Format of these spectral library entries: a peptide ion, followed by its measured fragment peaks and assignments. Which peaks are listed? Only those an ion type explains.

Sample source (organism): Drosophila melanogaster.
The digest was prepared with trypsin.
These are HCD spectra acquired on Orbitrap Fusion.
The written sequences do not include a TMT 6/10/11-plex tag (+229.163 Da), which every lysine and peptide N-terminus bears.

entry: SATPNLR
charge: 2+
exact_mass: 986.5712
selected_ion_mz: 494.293
mz: [157.109, 158.093, 175.119, 184.109, 200.140, 212.104, 228.135, 230.171, 271.177, 288.204, 317.203, 325.188, 360.246, 385.221, 388.241, 461.294, 471.278, 482.275, 485.290, 489.289, 499.300, 583.322, 600.349, 671.387, 672.391, 682.376, 700.386, 785.476, 813.472]
abundance: [214, 1453, 6795, 238, 211, 2690, 205, 3732, 1359, 923, 1757, 1367, 768, 837, 2892, 1397, 1387, 2952, 854, 10000, 1859, 226, 613, 1166, 1377, 201, 4990, 681, 494]
assignment: ["y1-H2O", "y1-NH3", "y1", "internal-PN-CO", "internal-NL-CO", "internal-PN", "internal-NL", "intact tag", "y2-NH3", "y2", "b1", "internal-PNL", "a2", "y3-NH3", "b2", "a3", "b3-H2O", "y4-NH3", "prec-H2O(2+)", "b3", "y4", "y5-NH3", "y5", "y6", "a5", "b5-H2O", "b5", "a6", "b6"]
How sure: 99%

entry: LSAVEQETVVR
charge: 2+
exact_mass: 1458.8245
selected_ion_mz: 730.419
mz: [158.092, 175.119, 201.123, 230.170, 240.098, 257.161, 258.108, 274.187, 315.259, 343.254, 356.229, 373.255, 402.291, 430.286, 473.328, 474.303, 483.312, 501.323, 572.397, 600.392, 603.346, 721.415, 857.493, 860.447, 958.542, 959.514, 986.536, 1030.553, 1069.573, 1087.582, 1099.574, 1117.584, 1168.642, 1186.650]
abundance: [650, 5147, 344, 10000, 806, 1599, 1129, 866, 3426, 3646, 332, 660, 495, 2350, 868, 3026, 351, 3473, 597, 5027, 506, 982, 2488, 1573, 423, 1421, 2557, 1954, 1392, 2157, 366, 6551, 544, 696]
assignment: ["y1-NH3", "y1", "internal-TV", "intact tag", "internal-EQ-H2O", "y2-NH3", "internal-EQ", "y2", "a1", "b1", "y3-NH3", "y3", "a2", "b2", "a3", "y4", "b3-H2O", "b3", "a4", "b4", "y5", "prec-H2O(2+)", "b6", "y7", "a7", "y8", "b7", "y9", "b8-H2O", "b8", "y10-H2O", "y10", "b9-H2O", "b9"]
How sure: 99%